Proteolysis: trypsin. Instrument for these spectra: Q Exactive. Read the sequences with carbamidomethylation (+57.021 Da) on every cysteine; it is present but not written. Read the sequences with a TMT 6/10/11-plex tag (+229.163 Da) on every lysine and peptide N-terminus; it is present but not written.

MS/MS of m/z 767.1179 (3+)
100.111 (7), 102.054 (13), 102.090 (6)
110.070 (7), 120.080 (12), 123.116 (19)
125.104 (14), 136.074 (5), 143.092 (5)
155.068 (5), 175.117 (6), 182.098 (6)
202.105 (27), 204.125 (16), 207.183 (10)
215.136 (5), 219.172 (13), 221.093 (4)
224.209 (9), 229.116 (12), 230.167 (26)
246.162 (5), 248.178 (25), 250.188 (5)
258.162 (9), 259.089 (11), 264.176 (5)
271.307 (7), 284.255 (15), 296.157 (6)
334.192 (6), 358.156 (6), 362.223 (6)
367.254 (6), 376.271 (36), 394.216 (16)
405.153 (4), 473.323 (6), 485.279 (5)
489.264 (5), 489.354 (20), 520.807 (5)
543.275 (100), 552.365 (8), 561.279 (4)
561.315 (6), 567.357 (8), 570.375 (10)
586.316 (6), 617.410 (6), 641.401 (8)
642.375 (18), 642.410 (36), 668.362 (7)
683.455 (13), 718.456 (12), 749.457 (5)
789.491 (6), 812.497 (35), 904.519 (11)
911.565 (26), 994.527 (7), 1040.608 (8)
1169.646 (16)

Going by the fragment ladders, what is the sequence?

The uncharged mass of the precursor at m/z 767.1179 (3+) is 2298.332 Da.

Here is the y series, read from the C-terminus and starting from water plus a proton (19.018):
y1 376.271: +357.253 = K(+229.16)
y2 489.354: +113.083 = L/I
y3 617.410: +128.056 = Q
y4 718.456: +101.046 = T
y5 789.491: +71.035 = A
y6 904.519: +115.028 = D
The last y ion falls 1394.82 short of MH+, which corresponds to an unresolved gap

In the b series, reading runs from the N-terminus and begins at a proton (1.007):
b? 570.375: +569.368 = an unresolved gap
b? 683.455: +113.080 = L/I
b? 812.497: +129.042 = E
b? 911.565: +99.068 = V
b? 1040.608: +129.043 = E
b? 1169.646: +129.038 = E

b 1169.646 plus y 904.519 differs from the neutral mass plus two protons by 226.18 = a mass that would fit L/I + L/I

Partial sequence: [569.368]LEVEE[226.18]DATQLK. L is written for L/I.

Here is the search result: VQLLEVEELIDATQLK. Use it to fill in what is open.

[+229.1629]-VQL accounts for the 569.368 gap (calc. 569.374).
LI accounts for the 226.18 gap (calc. 226.168).
Total: 2298.345 Da calculated, 2298.332 Da from the precursor.

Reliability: 99%
Peak assignments: y1+ (376.271) | y2+ (489.354) | y3+ (617.410) | y4+ (718.456) | y5+ (789.491) | y6+ (904.519) | b3+ (570.375) | b4+ (683.455) | b5+ (812.497) | b6+ (911.565) | b7+ (1040.608) | b8+ (1169.646) | b3-H2O+ (552.365) | internal-EVE (358.156) | immonium E (102.054) | whole tag (230.167)